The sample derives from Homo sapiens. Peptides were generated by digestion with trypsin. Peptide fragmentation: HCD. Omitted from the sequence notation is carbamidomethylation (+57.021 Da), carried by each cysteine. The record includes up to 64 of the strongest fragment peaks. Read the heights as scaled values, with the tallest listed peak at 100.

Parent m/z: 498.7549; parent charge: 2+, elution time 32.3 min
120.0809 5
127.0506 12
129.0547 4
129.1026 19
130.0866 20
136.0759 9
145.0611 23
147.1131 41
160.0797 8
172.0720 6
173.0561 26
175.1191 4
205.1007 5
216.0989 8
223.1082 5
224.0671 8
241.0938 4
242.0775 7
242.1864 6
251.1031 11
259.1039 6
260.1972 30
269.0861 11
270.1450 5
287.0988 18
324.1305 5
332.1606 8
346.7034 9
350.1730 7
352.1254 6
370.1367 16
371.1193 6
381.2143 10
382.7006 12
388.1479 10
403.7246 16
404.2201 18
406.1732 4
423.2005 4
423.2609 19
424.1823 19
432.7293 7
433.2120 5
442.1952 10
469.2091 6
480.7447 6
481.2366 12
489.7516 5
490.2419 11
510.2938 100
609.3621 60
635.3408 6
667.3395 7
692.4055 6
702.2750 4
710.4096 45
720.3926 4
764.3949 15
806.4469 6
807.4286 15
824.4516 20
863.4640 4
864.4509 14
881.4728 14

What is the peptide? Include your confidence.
{"DGNTVSYLK": "confident"}

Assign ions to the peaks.
* 510.29 = y4
* 609.36 = y5
* 710.41 = y6
* 147.11 = y1
* 260.20 = y2
* 173.06 = b2
* 145.06 = a2
* 130.09 = y1-NH3
* 824.45 = y7
* 129.10 = y1-H2O
* 423.26 = y3
* 404.22 = y7-NH3 2+
* 287.10 = b3
* 403.72 = y7-H2O 2+
* 370.14 = b4-H2O
* 807.43 = y7-NH3
* 881.47 = y8
* 864.45 = y8-NH3
* 269.09 = b3-H2O
* 251.10 = int SY
* 490.24 = prec-NH3 2+
* 388.15 = b4
* 346.70 = y6-H2O 2+
* 136.08 = Imm-Y
* 332.16 = int VSY-H2O
* 216.10 = int NT
* 432.73 = y8-NH3 2+
* 350.17 = int VSY
* 371.12 = b4-NH3
* 172.07 = int GN
* 692.41 = y6-H2O
* 259.10 = a3
* 469.21 = b5-H2O
* 806.45 = y7-H2O
* 242.19 = y2-H2O
* 489.75 = prec-H2O 2+
* 223.11 = int SY-CO
* 863.46 = y8-H2O